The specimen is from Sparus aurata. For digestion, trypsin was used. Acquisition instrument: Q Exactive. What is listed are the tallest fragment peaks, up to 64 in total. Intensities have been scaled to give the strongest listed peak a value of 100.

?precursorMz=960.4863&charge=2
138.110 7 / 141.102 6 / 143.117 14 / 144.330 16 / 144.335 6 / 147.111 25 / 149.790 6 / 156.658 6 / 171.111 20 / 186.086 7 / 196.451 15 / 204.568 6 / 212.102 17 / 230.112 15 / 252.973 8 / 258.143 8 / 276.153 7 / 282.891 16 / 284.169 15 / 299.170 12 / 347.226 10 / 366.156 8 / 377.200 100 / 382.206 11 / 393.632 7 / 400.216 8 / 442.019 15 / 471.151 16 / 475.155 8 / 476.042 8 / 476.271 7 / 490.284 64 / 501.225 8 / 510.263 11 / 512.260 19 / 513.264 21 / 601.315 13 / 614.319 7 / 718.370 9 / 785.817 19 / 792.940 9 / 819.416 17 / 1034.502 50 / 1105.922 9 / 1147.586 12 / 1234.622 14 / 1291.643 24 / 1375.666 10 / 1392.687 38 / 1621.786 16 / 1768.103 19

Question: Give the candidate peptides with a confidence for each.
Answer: GLQTQTGSISQTNQETVK (0.99)

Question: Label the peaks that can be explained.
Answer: [(143.117, "a2"), (147.111, "y1"), (171.111, "b2"), (258.143, "int. GSI"), (299.170, "b3"), (347.226, "y3"), (382.206, "b4-H2O"), (400.216, "b4"), (476.271, "y4"), (510.263, "b5-H2O"), (718.370, "y6"), (819.416, "y7"), (1034.502, "y9"), (1147.586, "y10"), (1234.622, "y11"), (1291.643, "y12"), (1375.666, "y13-NH3"), (1392.687, "y13"), (1621.786, "y15")]